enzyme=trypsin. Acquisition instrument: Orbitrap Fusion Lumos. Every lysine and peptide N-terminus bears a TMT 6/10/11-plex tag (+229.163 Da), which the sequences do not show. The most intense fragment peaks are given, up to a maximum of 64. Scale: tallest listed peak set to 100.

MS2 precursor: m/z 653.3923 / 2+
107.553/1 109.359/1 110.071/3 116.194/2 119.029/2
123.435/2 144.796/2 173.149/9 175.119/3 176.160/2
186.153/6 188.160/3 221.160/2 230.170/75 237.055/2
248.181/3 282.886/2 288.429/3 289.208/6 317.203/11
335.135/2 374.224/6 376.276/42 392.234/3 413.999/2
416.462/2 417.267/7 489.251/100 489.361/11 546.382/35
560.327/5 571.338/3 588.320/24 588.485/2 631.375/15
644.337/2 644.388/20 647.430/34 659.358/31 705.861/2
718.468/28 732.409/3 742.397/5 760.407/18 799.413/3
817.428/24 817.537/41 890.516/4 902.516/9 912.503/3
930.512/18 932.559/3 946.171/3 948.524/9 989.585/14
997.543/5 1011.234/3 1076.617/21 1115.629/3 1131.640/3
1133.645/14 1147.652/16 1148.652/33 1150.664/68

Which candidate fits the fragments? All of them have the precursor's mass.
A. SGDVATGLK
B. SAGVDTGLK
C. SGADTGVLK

A, which is SGDVATGLK. Ion matches (b and y): 16 for A, 10 for B and 8 for C.

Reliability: almost certain, 99%
Fragment ions: 489.251: b3, 230.170: whole tag, 376.276: y1, 817.537: y6, 546.382: y3, 647.430: y4, 659.358: b5, 718.468: y5, 817.428: b7, 588.320: b4, 644.388: prec-H2O^2, 760.407: b6, 930.512: b8, 989.585: y8, 489.361: y2, 317.203: b1, 902.516: a8, 374.224: b2, 289.208: a1, 560.327: a4, 742.397: b6-H2O, 932.559: y7, 799.413: b7-H2O, 732.409: a6, 912.503: b8-H2O